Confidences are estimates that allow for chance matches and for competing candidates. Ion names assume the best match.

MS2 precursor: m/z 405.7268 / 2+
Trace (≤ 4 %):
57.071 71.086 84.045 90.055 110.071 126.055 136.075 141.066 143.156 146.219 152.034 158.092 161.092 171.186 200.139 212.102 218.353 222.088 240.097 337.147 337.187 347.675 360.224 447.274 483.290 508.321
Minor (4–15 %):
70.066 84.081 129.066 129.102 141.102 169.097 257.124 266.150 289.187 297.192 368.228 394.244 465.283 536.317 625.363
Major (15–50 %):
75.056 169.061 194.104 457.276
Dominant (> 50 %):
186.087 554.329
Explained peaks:
* 70.066 = Imm-P
* 84.045 = Imm-Q-NH3
* 84.081 = Imm-K-NH3
* 90.055 = y1
* 141.102 = internal AP-CO
* 158.092 = a2
* 161.092 = y2
* 169.061 = b2-NH3
* 169.097 = internal AP
* 186.087 = b2
* 200.139 = internal AK
* 240.097 = b3-NH3
* 257.124 = b3
* 266.150 = internal APP
* 289.187 = y3
* 297.192 = internal PAK
* 337.147 = b4-NH3
* 337.187 = internal APPA
* 360.224 = y4
* 368.228 = internal PAKA
* 394.244 = internal PPAK
* 457.276 = y5
* 465.283 = internal PPAKA
* 554.329 = y6
* 625.363 = y7
Peptide: GQAPPAKAA (secure, 99%)
Monoisotopic mass: 809.4396 Da
Precursor error: -0.6 ppm
Matched intensity: 77%
Backbone bonds with an ion: 7 of 8
Protein match: DNA-binding protein RFX5 (RFX5, P48382)
Location: 443-451
Taxon: Homo sapiens
Measured neutral mass: 809.439 Da

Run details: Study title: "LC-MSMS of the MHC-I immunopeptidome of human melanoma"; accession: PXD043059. The sample analysed here came from Homo sapiens. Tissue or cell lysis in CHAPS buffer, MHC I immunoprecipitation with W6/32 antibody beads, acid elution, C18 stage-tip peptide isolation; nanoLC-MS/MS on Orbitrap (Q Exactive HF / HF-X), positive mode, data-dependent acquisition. Recorded for this sample: extract: MHC class I immunoprecipitated peptides. Protease treatment was omitted before the peptides were measured.